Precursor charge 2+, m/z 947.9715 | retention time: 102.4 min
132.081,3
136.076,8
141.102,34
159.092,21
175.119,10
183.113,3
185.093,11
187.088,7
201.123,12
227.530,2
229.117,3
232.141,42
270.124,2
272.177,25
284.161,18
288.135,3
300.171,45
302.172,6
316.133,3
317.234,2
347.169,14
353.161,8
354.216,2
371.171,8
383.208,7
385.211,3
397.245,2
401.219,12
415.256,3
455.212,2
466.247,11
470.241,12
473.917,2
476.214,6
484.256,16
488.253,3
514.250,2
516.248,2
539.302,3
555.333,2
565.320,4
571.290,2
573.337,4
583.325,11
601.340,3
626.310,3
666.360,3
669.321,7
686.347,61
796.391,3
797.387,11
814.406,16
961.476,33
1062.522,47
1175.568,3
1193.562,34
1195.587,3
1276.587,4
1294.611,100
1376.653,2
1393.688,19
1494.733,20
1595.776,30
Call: IWTTVTMTFQPLEDGR
How sure: confident
Mods: none
Calculated mass: 1893.9295 Da
Precursor mass error: -0.5 ppm
Explained intensity: 81%
Backbone bonds with an ion: 13 of 15
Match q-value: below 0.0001
Protein match: Activator of Hsp90 ATPase 1 family protein (Pden_4519, A1BAN9)
Residues: 83-98
Species: Paracoccus denitrificans
Precursor neutral mass: 1893.928 Da
Order taken from the database: I1-W2, P11-L12
Marked peaks:
mz,ion
159.092,Imm-W
175.119,y1
183.113,internal TV-H2O
201.123,internal TV
232.141,y2
270.124,internal WT-H2O
272.177,a2
284.161,internal TTV-H2O
288.135,internal WT
300.171,b2
302.172,internal TTV
347.169,y3
383.208,b3-H2O
401.219,b3
455.212,internal PLED
476.214,y4
484.256,b4-H2O
488.253,internal WTTV
571.290,y5-H2O
573.337,a5
583.325,b5-H2O
601.340,b5
669.321,y6-NH3
686.347,y6
796.391,y7-H2O
797.387,y7-NH3
814.406,y7
961.476,y8
1062.522,y9
1193.562,y10
1294.611,y11
1376.653,y12-NH3
1393.688,y12
1494.733,y13
1595.776,y14

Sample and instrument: Organism(s): Paracoccus denitrificans PD1222. Experimental condition: strain: PD1222; material: cells; time: mid-exponential phase; extract: SDS lysate, tryptic peptides (SP3). For digestion, trypsin was used. MS instrument: Q Exactive.